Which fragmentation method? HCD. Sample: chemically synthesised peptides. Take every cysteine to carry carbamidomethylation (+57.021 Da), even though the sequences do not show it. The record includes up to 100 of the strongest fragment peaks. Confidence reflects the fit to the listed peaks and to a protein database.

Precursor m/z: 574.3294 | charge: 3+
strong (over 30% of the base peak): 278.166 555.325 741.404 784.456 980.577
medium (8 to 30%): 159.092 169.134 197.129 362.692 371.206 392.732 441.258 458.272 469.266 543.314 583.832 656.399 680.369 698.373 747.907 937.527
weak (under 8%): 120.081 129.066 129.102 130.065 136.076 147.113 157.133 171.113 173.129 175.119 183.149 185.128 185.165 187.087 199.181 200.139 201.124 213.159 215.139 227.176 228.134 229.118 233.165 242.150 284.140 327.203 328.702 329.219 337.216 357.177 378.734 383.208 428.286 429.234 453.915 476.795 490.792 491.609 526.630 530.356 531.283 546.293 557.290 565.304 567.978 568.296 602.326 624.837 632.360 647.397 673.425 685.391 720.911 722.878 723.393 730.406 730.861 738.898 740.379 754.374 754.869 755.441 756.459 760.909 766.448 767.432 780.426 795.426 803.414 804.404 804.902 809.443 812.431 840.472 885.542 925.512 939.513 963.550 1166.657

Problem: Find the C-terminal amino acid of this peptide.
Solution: R (arginine).

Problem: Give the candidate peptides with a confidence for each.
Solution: KVTVDLQPVWPPVSR (near certain, 99%)

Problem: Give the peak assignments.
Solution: y1 (175.119); y4 (458.272); y5 (555.325); y5++ (278.166); y6 (741.404); y6++ (371.206); y7 (840.472); y8 (937.527); y8++ (469.266); b3 (329.219); b4 (428.286); b5 (543.314); b6 (656.399); b6++ (328.702); b7 (784.456); b7++ (392.732); b8++ (441.258); b9 (980.577); b9++ (490.792); b10 (1166.657); b10++ (583.832); b11++ (632.360); y6-H2O (723.393); y6-NH3++ (362.692); y13-NH3++ (738.898); b7-H2O (766.448); b7-NH3 (767.432); b9-NH3 (963.550); a7 (756.459); int. PV-CO (169.134); int. VT-CO (173.129); int. PV (197.129); int. VT (201.124); int. DL (229.118); int. LQ (242.150); int. WP (284.140); int. DLQ (357.177); int. PVW (383.208); int. TVDL (429.234); imm W (159.092)

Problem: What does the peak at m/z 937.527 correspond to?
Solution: Identity of m/z 937.527: y8 - the last 8 residues (PVWPPVSR), charge 1+.

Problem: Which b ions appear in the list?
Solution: b3, b4, b5, b6, b7, b8, b9, b10 and b11.